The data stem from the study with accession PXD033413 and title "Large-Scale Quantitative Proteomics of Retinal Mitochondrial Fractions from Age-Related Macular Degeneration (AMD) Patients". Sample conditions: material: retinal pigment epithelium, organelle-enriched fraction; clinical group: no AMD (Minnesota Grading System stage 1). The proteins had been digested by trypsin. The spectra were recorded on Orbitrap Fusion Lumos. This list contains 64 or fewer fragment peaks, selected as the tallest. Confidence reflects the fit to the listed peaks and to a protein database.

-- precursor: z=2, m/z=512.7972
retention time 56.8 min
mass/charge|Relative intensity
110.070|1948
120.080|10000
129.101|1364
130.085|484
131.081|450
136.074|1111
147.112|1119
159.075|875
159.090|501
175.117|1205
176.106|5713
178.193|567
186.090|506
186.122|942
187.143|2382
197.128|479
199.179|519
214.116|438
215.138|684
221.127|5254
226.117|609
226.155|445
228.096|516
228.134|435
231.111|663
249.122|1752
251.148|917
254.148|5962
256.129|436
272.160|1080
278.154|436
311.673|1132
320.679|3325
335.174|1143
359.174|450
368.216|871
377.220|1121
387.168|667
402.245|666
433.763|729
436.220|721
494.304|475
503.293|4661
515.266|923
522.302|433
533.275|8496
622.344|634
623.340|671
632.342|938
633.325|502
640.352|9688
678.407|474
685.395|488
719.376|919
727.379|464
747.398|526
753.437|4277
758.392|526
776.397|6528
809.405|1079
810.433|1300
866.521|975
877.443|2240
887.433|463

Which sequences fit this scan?
GTLLHTNLR
P(correct): 99%

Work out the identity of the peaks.
110.070 is imm. H, 131.081 is a2, 159.075 is b2, 175.117 is y1, 254.148 is b3-H2O, 272.160 is b3, 311.673 is y5-H2O++, 320.679 is y5++, 368.216 is y6-H2O++, 377.220 is y6++, 402.245 is y3, 433.763 is y7++, 494.304 is a5, 503.293 is y4, 522.302 is b5, 622.344 is y5-H2O, 640.352 is y5, 719.376 is b7-H2O, 753.437 is y6, 866.521 is y7

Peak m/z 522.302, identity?
At m/z 522.302 the ion is b5, which denotes the first 5 residues (GTLLH), charge 1+.